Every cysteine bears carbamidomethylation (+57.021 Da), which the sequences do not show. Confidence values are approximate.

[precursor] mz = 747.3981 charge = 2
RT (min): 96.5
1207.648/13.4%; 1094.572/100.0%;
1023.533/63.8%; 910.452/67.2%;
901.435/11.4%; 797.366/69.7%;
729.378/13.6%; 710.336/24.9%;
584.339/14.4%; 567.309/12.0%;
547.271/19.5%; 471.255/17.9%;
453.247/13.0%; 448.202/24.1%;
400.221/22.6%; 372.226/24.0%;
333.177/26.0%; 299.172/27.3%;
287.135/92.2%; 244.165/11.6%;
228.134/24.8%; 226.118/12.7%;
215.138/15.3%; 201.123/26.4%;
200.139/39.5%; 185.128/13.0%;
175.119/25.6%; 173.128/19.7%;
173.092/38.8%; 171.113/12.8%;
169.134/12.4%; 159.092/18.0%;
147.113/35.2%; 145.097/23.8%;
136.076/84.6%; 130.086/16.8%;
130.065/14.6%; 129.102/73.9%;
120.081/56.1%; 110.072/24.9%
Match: TANIALISYVDGEK (prob. 99%)
Modified residues: none | Mass error: +2.9 ppm | Intensity explained: 82% | Backbone bonds with an ion: 11 of 13 | Neutral mass: 1492.782 Da | Order not shown by the fragments: T1-A2, G12-E13
Interpreted peaks:
* 129.102 = y1-H2O+
* 130.086 = y1-NH3+
* 136.076 = immonium Y
* 145.097 = a2+
* 147.113 = y1+
* 173.092 = b2+
* 173.128 = internal IS-CO
* 185.128 = internal IA
* 200.139 = internal NI-CO
* 201.123 = internal IS
* 228.134 = internal NI
* 287.135 = b3+
* 299.172 = internal ANI
* 333.177 = y3+
* 372.226 = a4+
* 400.221 = b4+
* 448.202 = y4+
* 453.247 = b5-H2O+
* 471.255 = b5+
* 547.271 = y5+
* 567.309 = b6-NH3+
* 584.339 = b6+
* 710.336 = y6+
* 797.366 = y7+
* 910.452 = y8+
* 1023.533 = y9+
* 1094.572 = y10+
* 1207.648 = y11+

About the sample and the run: The proteins underwent trypsin digestion.